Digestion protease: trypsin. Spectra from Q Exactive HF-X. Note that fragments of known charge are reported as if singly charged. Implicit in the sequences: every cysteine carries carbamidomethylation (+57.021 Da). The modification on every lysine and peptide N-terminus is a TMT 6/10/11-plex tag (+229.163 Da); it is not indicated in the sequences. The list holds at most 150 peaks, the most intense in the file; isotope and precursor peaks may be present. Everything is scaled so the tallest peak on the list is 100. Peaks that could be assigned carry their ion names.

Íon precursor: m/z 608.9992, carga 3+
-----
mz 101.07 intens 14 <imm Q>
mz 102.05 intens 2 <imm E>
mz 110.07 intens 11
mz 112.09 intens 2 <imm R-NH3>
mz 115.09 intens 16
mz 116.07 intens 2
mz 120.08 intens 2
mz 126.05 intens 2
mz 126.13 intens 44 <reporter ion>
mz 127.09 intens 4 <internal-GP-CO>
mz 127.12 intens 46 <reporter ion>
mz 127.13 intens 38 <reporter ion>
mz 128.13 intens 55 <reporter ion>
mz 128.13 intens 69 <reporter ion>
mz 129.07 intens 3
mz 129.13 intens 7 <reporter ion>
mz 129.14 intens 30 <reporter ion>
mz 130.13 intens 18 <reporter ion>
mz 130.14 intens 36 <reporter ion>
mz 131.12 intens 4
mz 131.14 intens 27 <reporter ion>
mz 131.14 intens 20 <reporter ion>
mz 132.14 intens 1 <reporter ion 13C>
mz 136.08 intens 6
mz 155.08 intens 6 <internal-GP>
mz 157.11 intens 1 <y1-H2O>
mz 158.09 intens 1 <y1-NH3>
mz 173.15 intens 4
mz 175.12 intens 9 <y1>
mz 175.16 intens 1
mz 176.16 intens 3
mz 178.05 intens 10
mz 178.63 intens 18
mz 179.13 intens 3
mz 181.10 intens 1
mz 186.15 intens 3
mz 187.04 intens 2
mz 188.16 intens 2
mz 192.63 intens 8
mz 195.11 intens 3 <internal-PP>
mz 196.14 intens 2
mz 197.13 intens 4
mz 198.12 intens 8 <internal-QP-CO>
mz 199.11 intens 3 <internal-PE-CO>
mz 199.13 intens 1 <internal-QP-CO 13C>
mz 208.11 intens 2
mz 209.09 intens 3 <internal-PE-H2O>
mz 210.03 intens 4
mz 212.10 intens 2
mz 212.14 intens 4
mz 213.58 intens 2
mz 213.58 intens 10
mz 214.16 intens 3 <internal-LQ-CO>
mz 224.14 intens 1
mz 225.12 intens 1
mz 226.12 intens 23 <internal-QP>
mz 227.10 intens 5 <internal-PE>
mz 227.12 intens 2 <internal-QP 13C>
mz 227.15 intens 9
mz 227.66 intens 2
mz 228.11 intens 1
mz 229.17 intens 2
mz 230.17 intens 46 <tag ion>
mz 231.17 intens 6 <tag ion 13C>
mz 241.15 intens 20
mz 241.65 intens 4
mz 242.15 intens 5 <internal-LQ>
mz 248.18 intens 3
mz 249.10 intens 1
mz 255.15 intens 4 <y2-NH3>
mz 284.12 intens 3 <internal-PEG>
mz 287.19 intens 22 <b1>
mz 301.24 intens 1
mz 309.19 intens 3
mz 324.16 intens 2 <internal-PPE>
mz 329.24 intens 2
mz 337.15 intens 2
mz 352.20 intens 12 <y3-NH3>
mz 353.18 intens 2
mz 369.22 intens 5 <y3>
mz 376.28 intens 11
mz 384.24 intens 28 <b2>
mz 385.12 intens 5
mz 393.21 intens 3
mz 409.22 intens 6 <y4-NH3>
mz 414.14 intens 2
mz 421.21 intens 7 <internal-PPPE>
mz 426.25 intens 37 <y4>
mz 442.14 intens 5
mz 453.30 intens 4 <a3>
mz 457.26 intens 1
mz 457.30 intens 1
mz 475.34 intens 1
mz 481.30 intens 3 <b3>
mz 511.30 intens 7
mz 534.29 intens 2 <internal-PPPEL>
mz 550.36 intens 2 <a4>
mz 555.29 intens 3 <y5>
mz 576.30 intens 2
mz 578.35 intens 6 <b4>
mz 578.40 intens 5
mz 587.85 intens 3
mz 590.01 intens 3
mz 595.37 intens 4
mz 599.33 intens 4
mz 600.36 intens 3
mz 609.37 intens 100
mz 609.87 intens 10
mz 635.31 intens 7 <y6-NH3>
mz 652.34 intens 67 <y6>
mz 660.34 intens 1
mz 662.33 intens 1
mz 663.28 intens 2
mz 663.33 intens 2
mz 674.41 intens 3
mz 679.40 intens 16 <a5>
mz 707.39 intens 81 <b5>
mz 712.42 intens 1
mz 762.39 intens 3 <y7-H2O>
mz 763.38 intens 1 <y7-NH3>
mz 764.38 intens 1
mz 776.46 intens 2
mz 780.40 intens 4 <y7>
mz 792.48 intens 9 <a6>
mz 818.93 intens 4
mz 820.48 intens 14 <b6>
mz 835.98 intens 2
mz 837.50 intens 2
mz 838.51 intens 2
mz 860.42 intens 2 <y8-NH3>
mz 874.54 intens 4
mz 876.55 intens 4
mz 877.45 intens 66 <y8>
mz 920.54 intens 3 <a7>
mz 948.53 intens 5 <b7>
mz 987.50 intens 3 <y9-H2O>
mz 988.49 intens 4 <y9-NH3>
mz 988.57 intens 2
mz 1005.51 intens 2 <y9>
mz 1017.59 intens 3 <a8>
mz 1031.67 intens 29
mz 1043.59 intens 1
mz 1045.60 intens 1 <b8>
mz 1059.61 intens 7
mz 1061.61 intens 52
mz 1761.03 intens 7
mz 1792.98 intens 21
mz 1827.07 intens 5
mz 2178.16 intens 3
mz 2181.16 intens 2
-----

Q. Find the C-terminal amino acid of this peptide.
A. Residue: arginine (R).

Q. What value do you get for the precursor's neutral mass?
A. The expression (m/z − 1.00728) × 3 evaluates to 1823.976 Da.

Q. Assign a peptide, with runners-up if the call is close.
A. GPPPELQPQPEGPPR (secure, 99%)

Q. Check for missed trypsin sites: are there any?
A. None.

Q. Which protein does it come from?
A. Laminin subunit alpha-5 (LAMA5, O15230), residues 3229 to 3243.

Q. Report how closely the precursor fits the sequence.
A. Error in ppm: +1.4 (calculated m/z 608.9984).